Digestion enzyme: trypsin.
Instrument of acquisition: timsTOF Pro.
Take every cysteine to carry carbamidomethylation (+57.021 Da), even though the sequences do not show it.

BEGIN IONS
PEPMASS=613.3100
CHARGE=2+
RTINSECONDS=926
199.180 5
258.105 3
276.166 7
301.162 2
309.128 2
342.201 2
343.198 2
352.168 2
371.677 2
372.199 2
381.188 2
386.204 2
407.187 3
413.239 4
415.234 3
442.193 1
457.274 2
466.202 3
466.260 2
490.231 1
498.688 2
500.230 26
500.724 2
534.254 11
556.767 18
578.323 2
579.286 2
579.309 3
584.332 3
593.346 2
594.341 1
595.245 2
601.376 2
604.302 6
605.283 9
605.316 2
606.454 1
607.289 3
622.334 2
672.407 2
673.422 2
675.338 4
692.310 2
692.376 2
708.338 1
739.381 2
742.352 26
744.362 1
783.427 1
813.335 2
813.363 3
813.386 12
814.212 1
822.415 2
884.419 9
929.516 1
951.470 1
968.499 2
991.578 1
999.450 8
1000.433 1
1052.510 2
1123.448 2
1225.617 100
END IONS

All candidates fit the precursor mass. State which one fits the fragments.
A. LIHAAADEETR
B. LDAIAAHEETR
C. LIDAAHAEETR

Answer: C (LIDAAHAEETR). b and y ions matched in the spectrum: 6 for A, 8 for B and 13 for C.

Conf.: 0.99
Ion assignments:
a2 199.180
y2 276.166
b3 342.201
y6++ 371.677
b4 413.239
b5-H2O 466.260
y9++ 500.230
y4 534.254
y10++ 556.767
p-H2O++ 604.302
y5 605.283
b7 692.376
y6 742.352
y7 813.386
y8 884.419
y9 999.450
p 1225.617